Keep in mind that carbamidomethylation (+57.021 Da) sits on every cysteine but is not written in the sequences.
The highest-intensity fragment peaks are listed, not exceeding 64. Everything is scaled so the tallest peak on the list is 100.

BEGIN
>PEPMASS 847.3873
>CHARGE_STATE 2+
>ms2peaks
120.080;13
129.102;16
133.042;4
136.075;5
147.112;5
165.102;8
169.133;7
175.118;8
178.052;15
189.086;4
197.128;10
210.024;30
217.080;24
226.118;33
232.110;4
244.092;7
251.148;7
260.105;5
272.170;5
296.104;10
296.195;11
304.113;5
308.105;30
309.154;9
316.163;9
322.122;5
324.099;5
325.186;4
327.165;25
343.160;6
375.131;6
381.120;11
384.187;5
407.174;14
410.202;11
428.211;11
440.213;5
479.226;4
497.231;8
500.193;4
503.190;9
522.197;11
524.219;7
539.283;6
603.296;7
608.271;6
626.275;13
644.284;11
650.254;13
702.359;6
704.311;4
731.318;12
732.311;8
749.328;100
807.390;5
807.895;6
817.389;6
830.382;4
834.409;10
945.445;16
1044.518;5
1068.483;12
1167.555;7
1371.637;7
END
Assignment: FCVDQPVVPQTTSES
Estimated confidence: confident, 99%
Elemental formula: C72H112N18O27S; Bonds covered: 7 of 14; Protein's organism: Mus musculus; Precursor neutral mass: 1692.760 Da; Order taken from the database: F1-C2, P6-V8, P9-Q10, S13-S15
Ions assigned: 120.08: imm(F), 133.04: imm(C(cam)), 217.08: y2-H2O, 296.20: internal PVV, 304.11: y3-H2O, 308.11: b2, 309.15: internal PQT-H2O, 322.12: y3, 325.19: internal QPV, 327.17: internal PQT, 343.16: internal VDQ, 375.13: internal CVD, 407.17: b3, 428.21: internal PQTT, 440.21: internal VDQP, 503.19: internal CVDQ, 522.20: b4, 524.22: y5, 644.28: internal PQTTSE, 650.25: b5, 731.32: y7-H2O, 732.31: y7-NH3, 749.33: y7, 830.38: y8-H2O, 945.45: b8, 1044.52: y10

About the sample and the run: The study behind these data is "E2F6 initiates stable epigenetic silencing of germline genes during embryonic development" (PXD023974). Source species: Mus musculus. Recorded for this sample: strain: E14TG2a embryonic stem cells; material: nuclear extract; genotype: control (no tagged E2F6); treatment: anti-HA immunoprecipitation. Measured on Q Exactive Plus.